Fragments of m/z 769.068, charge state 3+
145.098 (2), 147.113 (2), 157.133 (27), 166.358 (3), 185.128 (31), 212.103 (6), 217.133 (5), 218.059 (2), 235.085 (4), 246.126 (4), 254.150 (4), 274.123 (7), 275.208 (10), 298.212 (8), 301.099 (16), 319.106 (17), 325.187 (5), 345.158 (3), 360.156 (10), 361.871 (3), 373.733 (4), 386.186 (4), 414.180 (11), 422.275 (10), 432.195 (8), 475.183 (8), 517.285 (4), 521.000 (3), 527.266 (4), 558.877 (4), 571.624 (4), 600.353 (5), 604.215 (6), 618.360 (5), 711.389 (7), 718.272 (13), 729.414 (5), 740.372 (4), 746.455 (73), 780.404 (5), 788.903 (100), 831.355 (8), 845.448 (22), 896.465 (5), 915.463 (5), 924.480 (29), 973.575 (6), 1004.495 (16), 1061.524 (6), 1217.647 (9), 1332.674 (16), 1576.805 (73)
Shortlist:
1. ALLC[+57.0215]GTLPFDDENIPNLFKK (99%)
Modifications: carbamidomethylation on C4 | Theoretical neutral mass: 2304.1824 Da | Bonds covered: 13 of 19 | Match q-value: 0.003
Explained peaks: y1 147.113; y2 275.208; y3 422.275; y6 746.455; y6++ 373.733; y8 973.575; y10 1217.647; y11 1332.674; y12++ 740.372; y13 1576.805; y13++ 788.903; y14++ 845.448; y16++ 924.480; y17++ 1004.495; b2 185.128; b3 298.212; b7-H2O 711.389; a2 157.133; internal PN 212.103; internal C[+57.0215]G 218.059; internal LC[+57.0215]-CO 246.126; internal LC[+57.0215] 274.123; internal C[+57.0215]GT 319.106; internal NIP 325.187; internal PFD 360.156; internal PFDD 475.183; internal PNLFK 600.353; internal PFDDEN 718.272

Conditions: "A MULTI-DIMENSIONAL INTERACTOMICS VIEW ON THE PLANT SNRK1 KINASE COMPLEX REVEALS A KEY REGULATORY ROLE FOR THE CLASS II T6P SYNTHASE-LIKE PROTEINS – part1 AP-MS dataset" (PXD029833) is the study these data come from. Origin (species): Arabidopsis thaliana. The study maps the protein interaction landscape of the plant SnRK1 kinase complex in Arabidopsis. This part holds affinity purification–mass spectrometry runs of GSrhino-tagged SnRK1 subunits and interactors, expressed in cell cultures or seedlings, with some experiments using DSP cross-linking or digitonin. Peptides were produced with trypsin as the protease.